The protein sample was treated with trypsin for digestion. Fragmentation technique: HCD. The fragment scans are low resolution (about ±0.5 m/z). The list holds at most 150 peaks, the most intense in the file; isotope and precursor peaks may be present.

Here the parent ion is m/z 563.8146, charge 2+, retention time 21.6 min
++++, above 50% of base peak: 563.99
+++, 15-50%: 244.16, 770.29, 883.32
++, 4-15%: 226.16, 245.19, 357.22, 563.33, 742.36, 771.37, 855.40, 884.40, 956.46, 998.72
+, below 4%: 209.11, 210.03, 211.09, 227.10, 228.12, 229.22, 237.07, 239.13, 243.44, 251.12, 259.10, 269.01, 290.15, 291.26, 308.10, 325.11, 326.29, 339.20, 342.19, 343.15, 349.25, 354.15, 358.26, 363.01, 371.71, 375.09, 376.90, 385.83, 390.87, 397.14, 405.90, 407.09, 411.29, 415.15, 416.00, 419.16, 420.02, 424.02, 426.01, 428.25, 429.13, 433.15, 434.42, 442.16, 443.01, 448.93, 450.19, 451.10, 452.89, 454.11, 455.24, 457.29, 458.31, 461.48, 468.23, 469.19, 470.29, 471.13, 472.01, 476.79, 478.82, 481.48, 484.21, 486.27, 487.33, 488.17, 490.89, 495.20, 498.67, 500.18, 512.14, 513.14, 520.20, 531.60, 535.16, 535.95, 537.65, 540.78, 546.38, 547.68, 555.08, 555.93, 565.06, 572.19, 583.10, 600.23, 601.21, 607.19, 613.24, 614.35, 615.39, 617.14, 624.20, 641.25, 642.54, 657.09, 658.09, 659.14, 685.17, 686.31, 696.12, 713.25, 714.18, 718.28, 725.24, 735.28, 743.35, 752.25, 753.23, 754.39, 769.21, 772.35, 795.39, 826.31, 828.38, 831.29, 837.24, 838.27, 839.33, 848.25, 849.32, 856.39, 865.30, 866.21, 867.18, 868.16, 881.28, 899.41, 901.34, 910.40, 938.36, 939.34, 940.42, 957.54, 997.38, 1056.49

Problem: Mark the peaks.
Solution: y2 at 244.16 | y3 at 357.22 | y4 at 486.27 | y6 at 771.37 | y8 at 956.46 | y8 2+ at 478.82 | b5 at 512.14 | b6 at 641.25 | b7 at 770.29 | b8 at 883.32 | y2-H2O at 226.16 | y6-NH3 at 754.39 | b3-NH3 at 211.09 | a6 at 613.24 | a7 at 742.36 | a8 at 855.40 | y3 iso1 at 358.26 | y4 iso1 at 487.33 | b5 iso1 at 513.14 | y6 iso1 at 772.35 | b8 iso1 at 884.40 | y8 iso1 at 957.54

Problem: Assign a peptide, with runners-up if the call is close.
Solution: GIGQREELPK
Conf.: 99%